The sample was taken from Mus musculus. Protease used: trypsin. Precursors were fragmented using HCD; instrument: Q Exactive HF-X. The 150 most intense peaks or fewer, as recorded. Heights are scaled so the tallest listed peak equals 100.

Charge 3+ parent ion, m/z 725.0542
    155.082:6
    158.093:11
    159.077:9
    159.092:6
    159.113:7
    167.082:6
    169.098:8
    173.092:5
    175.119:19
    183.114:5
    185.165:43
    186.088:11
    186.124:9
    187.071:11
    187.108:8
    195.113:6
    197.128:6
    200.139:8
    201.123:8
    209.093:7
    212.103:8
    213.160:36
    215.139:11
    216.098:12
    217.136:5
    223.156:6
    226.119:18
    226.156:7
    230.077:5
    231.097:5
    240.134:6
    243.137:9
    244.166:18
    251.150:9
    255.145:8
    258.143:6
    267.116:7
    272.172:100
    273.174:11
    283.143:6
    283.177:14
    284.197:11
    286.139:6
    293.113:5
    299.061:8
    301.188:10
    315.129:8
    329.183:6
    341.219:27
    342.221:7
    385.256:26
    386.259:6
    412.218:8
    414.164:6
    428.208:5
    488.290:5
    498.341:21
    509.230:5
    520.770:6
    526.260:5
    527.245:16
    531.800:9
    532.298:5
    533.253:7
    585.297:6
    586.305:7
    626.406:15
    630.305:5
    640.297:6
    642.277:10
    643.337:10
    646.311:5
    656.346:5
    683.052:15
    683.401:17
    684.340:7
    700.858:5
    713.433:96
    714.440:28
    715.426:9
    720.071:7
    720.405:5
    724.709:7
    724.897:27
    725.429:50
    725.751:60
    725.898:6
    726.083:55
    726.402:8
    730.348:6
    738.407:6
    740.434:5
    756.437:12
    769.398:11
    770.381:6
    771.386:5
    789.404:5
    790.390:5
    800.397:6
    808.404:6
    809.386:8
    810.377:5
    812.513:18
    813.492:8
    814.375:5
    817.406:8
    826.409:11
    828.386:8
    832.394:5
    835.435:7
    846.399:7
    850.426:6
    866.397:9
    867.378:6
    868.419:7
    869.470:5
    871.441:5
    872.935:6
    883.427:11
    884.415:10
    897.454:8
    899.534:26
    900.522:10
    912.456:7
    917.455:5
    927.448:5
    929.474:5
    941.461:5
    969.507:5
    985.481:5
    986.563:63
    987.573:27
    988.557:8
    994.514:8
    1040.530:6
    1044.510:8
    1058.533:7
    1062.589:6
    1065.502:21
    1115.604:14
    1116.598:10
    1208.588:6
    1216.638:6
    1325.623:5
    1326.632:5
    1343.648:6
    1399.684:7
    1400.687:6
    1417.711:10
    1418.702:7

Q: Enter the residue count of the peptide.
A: The peptide has 21 residues.

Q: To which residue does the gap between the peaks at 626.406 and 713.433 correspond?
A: A gap of 87.027 fits serine (S), residue mass 87.032.

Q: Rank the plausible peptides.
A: IVASTNGISNTESSVSQLIPR [0.99]

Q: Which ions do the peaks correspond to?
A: 175.12 -> y1 | 272.17 -> y2 | 385.26 -> y3 | 498.34 -> y4 | 626.41 -> y5 | 713.43 -> y6 | 899.53 -> y8 | 986.56 -> y9 | 1115.60 -> y10 | 1216.64 -> y11 | 1417.71 -> y13 | 213.16 -> b2 | 284.20 -> b3 | 643.34 -> b7 | 756.44 -> b8 | 1058.53 -> b11 | 158.09 -> y1-NH3 | 255.15 -> y2-NH3 | 700.86 -> y13-NH3 2+ | 738.41 -> b8-H2O | 1040.53 -> b11-H2O | 1343.65 -> b14-H2O | 185.17 -> a2 | 159.08 -> int AS | 159.11 -> int SV-CO | 169.10 -> int SV-H2O | 183.11 -> int IS-H2O | 187.11 -> int SV | 201.12 -> int IS | 216.10 -> int TN | 231.10 -> int TE | 240.13 -> int VAS-H2O | 258.14 -> int VAS | 329.18 -> int SQL | 273.17 -> y2 isotope | 386.26 -> y3 isotope | 714.44 -> y6 isotope | 987.57 -> y9 isotope